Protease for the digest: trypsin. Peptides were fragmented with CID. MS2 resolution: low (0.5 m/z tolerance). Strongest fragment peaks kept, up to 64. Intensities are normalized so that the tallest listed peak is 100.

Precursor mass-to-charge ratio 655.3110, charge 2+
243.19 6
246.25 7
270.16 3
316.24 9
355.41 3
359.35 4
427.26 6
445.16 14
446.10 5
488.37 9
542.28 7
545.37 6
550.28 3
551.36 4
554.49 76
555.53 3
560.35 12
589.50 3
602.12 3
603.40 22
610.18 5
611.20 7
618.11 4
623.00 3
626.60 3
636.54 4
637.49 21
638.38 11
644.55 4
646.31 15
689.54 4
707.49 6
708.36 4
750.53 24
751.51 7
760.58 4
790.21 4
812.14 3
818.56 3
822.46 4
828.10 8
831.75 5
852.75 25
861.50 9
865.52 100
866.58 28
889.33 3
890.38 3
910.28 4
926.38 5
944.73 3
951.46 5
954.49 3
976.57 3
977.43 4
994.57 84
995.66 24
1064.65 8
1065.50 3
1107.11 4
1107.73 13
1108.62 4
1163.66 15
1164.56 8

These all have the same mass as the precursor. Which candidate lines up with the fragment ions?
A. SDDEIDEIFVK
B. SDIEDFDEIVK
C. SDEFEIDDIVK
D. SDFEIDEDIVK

B
Matched b and y ions: 7 for A, 17 for B, 9 for C and 10 for D.

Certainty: almost certain
Assigned peaks:
  246.25 y2
  316.24 b3
  359.35 y3
  427.26 b4-H2O
  445.16 b4
  446.10 b4 13C
  488.37 y4
  542.28 b5-H2O
  554.49 y9^2+
  560.35 b5
  603.40 y5
  646.31 precursor-H2O^2+
  707.49 b6
  750.53 y6
  751.51 y6 13C
  822.46 b7
  865.52 y7
  866.58 y7 13C
  951.46 b8
  976.57 y8-H2O
  977.43 y8-NH3
  994.57 y8
  995.66 y8 13C
  1064.65 b9
  1065.50 b9 13C
  1107.73 y9
  1108.62 y9 13C
  1163.66 b10
  1164.56 b10 13C